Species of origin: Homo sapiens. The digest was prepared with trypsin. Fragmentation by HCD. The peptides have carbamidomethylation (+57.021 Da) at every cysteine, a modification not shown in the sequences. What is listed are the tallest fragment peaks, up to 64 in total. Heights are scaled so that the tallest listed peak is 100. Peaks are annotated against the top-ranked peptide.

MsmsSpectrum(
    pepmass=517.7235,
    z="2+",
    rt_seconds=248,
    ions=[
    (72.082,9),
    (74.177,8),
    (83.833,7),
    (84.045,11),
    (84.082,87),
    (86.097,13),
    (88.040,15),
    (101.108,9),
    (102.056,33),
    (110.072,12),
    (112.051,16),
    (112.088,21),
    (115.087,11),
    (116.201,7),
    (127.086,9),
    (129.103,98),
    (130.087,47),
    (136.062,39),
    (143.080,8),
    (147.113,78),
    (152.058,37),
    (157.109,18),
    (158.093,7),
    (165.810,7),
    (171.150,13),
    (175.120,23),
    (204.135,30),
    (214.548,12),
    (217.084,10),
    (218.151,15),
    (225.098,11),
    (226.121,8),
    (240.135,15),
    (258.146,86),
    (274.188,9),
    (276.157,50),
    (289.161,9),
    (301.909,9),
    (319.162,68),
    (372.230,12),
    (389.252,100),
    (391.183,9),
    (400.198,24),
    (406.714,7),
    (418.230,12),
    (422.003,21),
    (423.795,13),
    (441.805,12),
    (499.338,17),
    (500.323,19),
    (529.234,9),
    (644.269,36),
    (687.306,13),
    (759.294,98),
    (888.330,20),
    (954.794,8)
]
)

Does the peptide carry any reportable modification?
No, none.

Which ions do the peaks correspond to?
84.045: immonium E-H2O, 84.082: immonium K-NH3, 88.040: immonium D, 101.108: immonium K, 102.056: immonium E, 112.088: immonium R-NH3, 129.103: y1-H2O, 130.087: y1-NH3, 147.113: y1, 258.146: y2-H2O, 276.157: y2, 391.183: y3, 400.198: b4, 529.234: b5, 644.269: b6, 759.294: b7, 888.330: b8

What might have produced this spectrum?
#1 RGADEDDEK (99%)

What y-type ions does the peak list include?
y1, y2 and y3.

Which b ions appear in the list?
b4, b5, b6, b7 and b8.